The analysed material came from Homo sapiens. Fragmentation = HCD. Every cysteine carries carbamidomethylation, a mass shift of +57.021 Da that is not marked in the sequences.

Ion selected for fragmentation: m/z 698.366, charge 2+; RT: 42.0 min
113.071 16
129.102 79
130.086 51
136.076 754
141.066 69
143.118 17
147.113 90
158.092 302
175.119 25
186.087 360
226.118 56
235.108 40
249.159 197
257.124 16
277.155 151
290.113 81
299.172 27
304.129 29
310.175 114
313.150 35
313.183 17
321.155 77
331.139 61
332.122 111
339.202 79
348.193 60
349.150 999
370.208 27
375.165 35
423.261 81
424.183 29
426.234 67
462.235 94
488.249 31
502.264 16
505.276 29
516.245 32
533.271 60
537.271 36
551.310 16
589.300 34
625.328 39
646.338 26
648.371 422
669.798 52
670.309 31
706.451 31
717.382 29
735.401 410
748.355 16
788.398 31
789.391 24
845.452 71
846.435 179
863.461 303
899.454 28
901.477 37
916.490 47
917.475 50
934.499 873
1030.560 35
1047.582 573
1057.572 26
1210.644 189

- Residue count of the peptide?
  12 residues in total.

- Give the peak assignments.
  y1 +K = 147.113, y2 +Y = 310.175, y3 +L = 423.261, y5 +PQ = 648.371, y6 +S = 735.401, y7 +Q = 863.461, y8 +A = 934.499, y9 +L = 1047.582, y10 +Y = 1210.644, b2 +NA = 186.087, b3 +Y = 349.150, b4 +L = 462.235, b5 +A = 533.271, b7 +QS = 748.355, y1-H2O = 129.102, y1-NH3 = 130.086, y7-H2O = 845.452, y7-NH3 = 846.435, y8-H2O = 916.490, y8-NH3 = 917.475, y9-NH3 = 1030.560, b3-H2O = 331.139, b3-NH3 = 332.122, b5-NH3 = 516.245, a2 = 158.092, a3 = 321.155, a5 = 505.276, int PQ = 226.118, int AY = 235.108, int YL-CO = 249.159, int YL = 277.155, int QSP = 313.150, int PQL = 339.202, int AYL = 348.193, int SPQL = 426.234, int PQLY = 502.264, Y immonium = 136.076

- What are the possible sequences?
  1. NAYLAQSPQLYK | confident

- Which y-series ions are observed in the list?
  y1, y2, y3, y5, y6, y7, y8, y9 and y10.

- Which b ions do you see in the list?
  b2, b3, b4, b5 and b7.

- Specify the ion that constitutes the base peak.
  The peak at m/z 349.150 is the ion b3, which here means the first 3 residues (NAY), charge 1+.

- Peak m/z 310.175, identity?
  m/z 310.175: y2, the last 2 residues (YK), charge 1+.